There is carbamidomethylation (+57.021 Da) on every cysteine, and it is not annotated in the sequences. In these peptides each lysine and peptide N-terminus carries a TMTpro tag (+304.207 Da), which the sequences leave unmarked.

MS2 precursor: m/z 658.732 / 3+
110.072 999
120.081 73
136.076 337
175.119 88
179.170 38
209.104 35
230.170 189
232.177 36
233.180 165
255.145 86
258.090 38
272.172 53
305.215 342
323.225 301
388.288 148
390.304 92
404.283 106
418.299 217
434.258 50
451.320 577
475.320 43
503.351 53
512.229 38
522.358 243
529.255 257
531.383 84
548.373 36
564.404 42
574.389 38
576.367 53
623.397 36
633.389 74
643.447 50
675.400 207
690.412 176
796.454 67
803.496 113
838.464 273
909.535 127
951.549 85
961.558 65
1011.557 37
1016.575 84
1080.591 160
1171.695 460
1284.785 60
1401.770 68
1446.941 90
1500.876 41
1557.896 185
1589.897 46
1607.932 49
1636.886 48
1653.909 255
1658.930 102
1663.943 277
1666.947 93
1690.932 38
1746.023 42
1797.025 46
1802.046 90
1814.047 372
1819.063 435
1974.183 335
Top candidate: IGTNLPLKPCPR
How sure: confident
Formula: C76[13C]14H154N20[15N]4O22S
Matched intensity: 26%
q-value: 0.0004
Species: Python bivittatus
Observed mass: 1973.174 Da
Identified fragments:
110.072 999 ?
120.081 73 ?
136.076 337 ?
175.119 88 y1
179.170 38 ?
209.104 35 ?
230.170 189 ?
232.177 36 ?
233.180 165 ?
255.145 86 y2-NH3
258.090 38 ?
272.172 53 y2
305.215 342 whole tag
323.225 301 ?
388.288 148 ?
390.304 92 a1
404.283 106 ?
418.299 217 b1
434.258 50 ?
451.320 577 ?
475.320 43 b2
503.351 53 ?
512.229 38 y4-NH3
522.358 243 ?
529.255 257 y4
531.383 84 ?
548.373 36 a3
564.404 42 ?
574.389 38 ?
576.367 53 b3
623.397 36 ?
633.389 74 ?
643.447 50 ?
675.400 207 ?
690.412 176 b4
796.454 67 ?
803.496 113 b5
838.464 273 ?
909.535 127 ?
951.549 85 ?
961.558 65 y5
1011.557 37 ?
1016.575 84 ?
1080.591 160 ?
1171.695 460 y7
1284.785 60 y8
1401.770 68 ?
1446.941 90 ?
1500.876 41 ?
1557.896 185 ?
1589.897 46 ?
1607.932 49 ?
1636.886 48 ?
1653.909 255 ?
1658.930 102 ?
1663.943 277 ?
1666.947 93 ?
1690.932 38 ?
1746.023 42 ?
1797.025 46 ?
1802.046 90 ?
1814.047 372 ?
1819.063 435 ?
1974.183 335 p

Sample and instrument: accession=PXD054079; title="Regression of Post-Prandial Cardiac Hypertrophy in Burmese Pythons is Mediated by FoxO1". Sample from Python bivittatus. Conditions of this sample: material: heart ventricle tissue; mixed: pooled feeding timepoints (TMT multiplex). Digestion of the proteins employed trypsin. The peptides were measured on Q Exactive HF-X. The software merged each recognised isotope cluster into one peak at charge 1.